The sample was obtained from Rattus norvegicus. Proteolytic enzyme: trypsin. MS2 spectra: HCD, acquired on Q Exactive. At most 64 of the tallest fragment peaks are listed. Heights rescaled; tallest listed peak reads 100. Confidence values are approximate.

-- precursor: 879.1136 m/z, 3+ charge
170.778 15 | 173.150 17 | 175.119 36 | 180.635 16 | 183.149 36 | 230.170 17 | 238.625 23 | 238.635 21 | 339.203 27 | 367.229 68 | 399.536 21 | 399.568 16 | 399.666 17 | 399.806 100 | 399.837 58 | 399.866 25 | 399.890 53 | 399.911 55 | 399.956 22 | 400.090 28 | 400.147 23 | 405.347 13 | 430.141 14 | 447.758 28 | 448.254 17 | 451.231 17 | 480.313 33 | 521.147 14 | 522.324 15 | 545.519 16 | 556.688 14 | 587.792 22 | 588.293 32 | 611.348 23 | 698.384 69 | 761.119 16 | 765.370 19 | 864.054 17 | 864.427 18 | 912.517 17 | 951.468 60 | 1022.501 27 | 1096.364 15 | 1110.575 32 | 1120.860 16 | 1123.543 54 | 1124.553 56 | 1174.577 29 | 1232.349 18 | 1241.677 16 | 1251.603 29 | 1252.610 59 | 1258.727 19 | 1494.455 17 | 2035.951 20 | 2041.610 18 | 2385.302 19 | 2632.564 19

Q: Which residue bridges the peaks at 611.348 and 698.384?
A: Gap 87.036: serine (S), residue mass 87.032.

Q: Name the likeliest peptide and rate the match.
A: [TMT6plex]-HLMSLTM[Oxidation]DPLQTASVQWFER (99%)

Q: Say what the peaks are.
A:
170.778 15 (unassigned) | 173.150 17 (unassigned) | 175.119 36 (y(1)+) | 180.635 16 (unassigned) | 183.149 36 (unassigned) | 230.170 17 (tag ion) | 238.625 23 (unassigned) | 238.635 21 (unassigned) | 339.203 27 (int PLQ) | 367.229 68 (b(1)+) | 399.536 21 (unassigned) | 399.568 16 (unassigned) | 399.666 17 (unassigned) | 399.806 100 (unassigned) | 399.837 58 (unassigned) | 399.866 25 (unassigned) | 399.890 53 (unassigned) | 399.911 55 (unassigned) | 399.956 22 (unassigned) | 400.090 28 (unassigned) | 400.147 23 (unassigned) | 405.347 13 (unassigned) | 430.141 14 (unassigned) | 447.758 28 (b(6)-H2O++) | 448.254 17 (unassigned) | 451.231 17 (y(3)+) | 480.313 33 (b(2)+) | 521.147 14 (unassigned) | 522.324 15 (unassigned) | 545.519 16 (unassigned) | 556.688 14 (unassigned) | 587.792 22 (b(8)++) | 588.293 32 (b(8)++ isotope) | 611.348 23 (b(3)+) | 698.384 69 (b(4)+) | 761.119 16 (unassigned) | 765.370 19 (y(5)+) | 864.054 17 (unassigned) | 864.427 18 (y(6)+) | 912.517 17 (b(6)+) | 951.468 60 (y(7)+) | 1022.501 27 (y(8)+) | 1096.364 15 (unassigned) | 1110.575 32 (b(8)-CH4SO+) | 1120.860 16 (unassigned) | 1123.543 54 (y(9)+) | 1124.553 56 (y(9)+ isotope) | 1174.577 29 (b(8)+) | 1232.349 18 (unassigned) | 1241.677 16 (unassigned) | 1251.603 29 (y(10)+) | 1252.610 59 (unassigned) | 1258.727 19 (unassigned) | 1494.455 17 (unassigned) | 2035.951 20 (unassigned) | 2041.610 18 (unassigned) | 2385.302 19 (unassigned) | 2632.564 19 (unassigned)